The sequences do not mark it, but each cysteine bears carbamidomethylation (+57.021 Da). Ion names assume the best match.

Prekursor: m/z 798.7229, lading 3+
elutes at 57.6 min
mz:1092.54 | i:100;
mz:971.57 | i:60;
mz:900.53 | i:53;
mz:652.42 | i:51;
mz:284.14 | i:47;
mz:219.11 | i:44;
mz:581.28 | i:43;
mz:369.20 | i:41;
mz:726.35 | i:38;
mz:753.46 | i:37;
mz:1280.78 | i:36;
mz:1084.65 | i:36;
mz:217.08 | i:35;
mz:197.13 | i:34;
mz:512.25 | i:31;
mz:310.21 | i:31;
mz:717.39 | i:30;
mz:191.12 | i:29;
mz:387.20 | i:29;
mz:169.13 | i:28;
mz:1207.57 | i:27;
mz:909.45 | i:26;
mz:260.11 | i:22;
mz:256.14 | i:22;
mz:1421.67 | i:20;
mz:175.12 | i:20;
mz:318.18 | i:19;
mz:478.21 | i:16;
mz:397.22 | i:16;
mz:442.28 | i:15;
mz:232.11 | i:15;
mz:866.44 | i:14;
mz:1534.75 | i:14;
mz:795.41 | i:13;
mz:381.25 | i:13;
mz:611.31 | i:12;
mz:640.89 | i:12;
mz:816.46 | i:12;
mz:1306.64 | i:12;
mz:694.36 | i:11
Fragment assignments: 175.12 = y1, 369.20 = y3, 581.28 = y5, 694.36 = y6, 795.41 = y7, 866.44 = y8, 1092.54 = y10, 1207.57 = y11, 1306.64 = y12, 1421.67 = y13, 1534.75 = y14, 909.45 = y16²⁺, 219.11 = b2, 318.18 = b3, 478.21 = b4, 191.12 = a2, 397.22 = int PWL, 512.25 = int PWLD, 726.35 = int PWLDVD
Best hit: AFVCVPWLDVDPEATLPDHGR
Match confidence: 99%
Modified residues: only the fixed ones
Calculated monoisotopic mass: 2393.1474 Da
Share of listed intensity explained: 46%
Backbone bonds with an ion: 15 of 20
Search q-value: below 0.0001
Organism: Frankia alni
Neutral mass: 2393.147 Da
Order not fixed by the main ion series: A1-F2, P6-W7, P12-E13, P17-D18, H19-G20
Probable co-eluting peptide: SEVPVLAFTPIPAVR, 2+, precursor 798.46. Ions: 217.08 = b2, 442.28 = y4, 652.42 = y6, 753.46 = y7, 900.53 = y8, 971.57 = y9, 1084.65 = y10, 1280.78 = y12

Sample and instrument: The sample was sourced from Frankia alni ACN14a. The sample: strain: ACN14a. The digestion used trypsin. MS instrument: Q Exactive.